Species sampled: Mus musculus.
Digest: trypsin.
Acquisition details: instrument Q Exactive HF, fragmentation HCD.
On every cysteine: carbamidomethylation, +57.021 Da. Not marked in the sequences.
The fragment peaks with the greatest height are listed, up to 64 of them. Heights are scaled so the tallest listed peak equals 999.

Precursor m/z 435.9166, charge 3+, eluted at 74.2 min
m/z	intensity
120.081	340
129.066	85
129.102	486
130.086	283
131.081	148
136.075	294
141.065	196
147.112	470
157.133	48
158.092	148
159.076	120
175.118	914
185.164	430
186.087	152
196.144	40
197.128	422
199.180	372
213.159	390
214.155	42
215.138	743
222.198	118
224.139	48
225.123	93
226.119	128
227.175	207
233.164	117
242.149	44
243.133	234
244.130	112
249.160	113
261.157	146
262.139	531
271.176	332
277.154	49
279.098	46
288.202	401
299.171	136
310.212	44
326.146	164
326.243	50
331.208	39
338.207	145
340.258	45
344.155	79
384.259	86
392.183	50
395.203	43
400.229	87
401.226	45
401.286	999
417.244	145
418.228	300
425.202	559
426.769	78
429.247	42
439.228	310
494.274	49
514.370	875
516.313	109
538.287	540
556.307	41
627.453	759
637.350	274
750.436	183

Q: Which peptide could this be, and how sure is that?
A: GTGGALVLVLYDK
Probability: 99%

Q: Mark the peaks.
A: 129.102 y1-H2O | 130.086 y1-NH3 | 131.081 a2 | 136.075 imm. Y | 141.065 b2-H2O | 147.112 y1 | 159.076 b2 | 186.087 GGA internal | 242.149 GAL internal | 244.130 y2-H2O | 262.139 y2 | 299.171 GGAL internal | 326.146 b5-H2O | 326.243 LVL internal | 344.155 b5 | 392.183 LYD internal | 425.202 y3 | 439.228 b6-H2O | 538.287 y4 | 556.307 b7 | 637.350 y5 | 750.436 y6

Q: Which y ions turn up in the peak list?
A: y1, y2, y3, y4, y5 and y6.

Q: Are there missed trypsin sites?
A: Zero missed sites.

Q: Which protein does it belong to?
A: ADP/ATP translocase 4 (Slc25a31, Q3V132), residues 292 to 304.

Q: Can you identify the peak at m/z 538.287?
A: The ion at m/z 538.287 is y4, corresponding to the last 4 residues (LYDK), charge 1+.